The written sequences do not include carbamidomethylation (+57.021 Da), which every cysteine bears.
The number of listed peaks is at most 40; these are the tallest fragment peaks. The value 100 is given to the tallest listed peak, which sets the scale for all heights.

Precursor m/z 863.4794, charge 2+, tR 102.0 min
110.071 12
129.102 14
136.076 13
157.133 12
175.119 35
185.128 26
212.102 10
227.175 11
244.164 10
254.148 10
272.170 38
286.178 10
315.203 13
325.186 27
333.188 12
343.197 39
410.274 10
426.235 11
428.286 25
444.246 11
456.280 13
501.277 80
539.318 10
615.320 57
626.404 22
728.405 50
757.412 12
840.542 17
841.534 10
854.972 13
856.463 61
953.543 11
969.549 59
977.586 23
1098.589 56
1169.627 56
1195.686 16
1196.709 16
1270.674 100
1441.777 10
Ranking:
* LATGITAELQLNPASAR [99%]
Mods: none; Chemical formula: C74H128N22O25; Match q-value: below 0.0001; From protein: Sucrase-isomaltase, intestinal (Sis, F8VQM5); Location: 982-998; Species: Mus musculus; Neutral mass: 1724.944 Da
Fragment ions: a2 (157.133), y1 (175.119), b2 (185.128), NP internal (212.102), b3 (286.178), a4 (315.203), b4-H2O (325.186), y3 (333.188), b4 (343.197), a5 (428.286), b5 (456.280), y5 (501.277), b6-H2O (539.318), y6 (615.320), y7 (728.405), b8 (757.412), precursor-NH3(2+) (854.972), y8 (856.463), y9 (969.549), y10 (1098.589), y11 (1169.627), y12 (1270.674)

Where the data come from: The sample derives from Mus musculus. Peptides were produced with trypsin as the protease.